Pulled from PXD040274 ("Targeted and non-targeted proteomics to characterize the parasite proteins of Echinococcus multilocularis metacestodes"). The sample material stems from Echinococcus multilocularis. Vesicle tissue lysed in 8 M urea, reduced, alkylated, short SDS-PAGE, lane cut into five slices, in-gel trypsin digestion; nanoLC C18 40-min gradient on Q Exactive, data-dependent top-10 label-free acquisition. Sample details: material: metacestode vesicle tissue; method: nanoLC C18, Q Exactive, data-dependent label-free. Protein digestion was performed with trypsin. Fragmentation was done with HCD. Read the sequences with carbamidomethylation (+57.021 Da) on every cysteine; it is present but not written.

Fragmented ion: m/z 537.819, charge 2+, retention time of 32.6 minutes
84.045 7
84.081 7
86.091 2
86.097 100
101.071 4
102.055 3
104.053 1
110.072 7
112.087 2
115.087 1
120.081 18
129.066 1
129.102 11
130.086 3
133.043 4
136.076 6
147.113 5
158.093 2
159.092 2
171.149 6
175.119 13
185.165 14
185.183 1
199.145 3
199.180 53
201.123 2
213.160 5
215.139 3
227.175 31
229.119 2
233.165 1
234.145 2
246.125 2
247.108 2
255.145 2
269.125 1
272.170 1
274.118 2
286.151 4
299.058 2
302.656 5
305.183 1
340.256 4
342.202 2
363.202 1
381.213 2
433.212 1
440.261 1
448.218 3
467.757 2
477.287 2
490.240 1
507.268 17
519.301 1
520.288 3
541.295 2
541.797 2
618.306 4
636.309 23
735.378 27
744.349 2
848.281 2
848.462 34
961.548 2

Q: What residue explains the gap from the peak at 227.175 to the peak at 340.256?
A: Subtraction gives 113.081, which matches the residue mass of leucine or isoleucine (L/I) (113.084).

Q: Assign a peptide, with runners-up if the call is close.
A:
* LIIVEGFQR, probability 0.99

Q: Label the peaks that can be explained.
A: 175.119: y1 +R | 507.268: y4 +GFQ | 636.309: y5 +E | 735.378: y6 +V | 848.462: y7 +I | 961.548: y8 +I | 227.175: b2 +LI | 340.256: b3 +I | 158.093: y1-17 | 286.151: y2-17 | 490.240: y4-17 | 199.180: a2 | 185.165: int IV-28 | 201.123: int VE-28 | 213.160: int IV | 229.119: int VE | 342.202: int IVE | 84.045: Imm-E-18 | 86.097: Imm-L/I | 101.071: Imm-Q | 102.055: Imm-E | 112.087: Imm-R-17 | 120.081: Imm-F

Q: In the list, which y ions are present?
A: y1, y4, y5, y6, y7 and y8.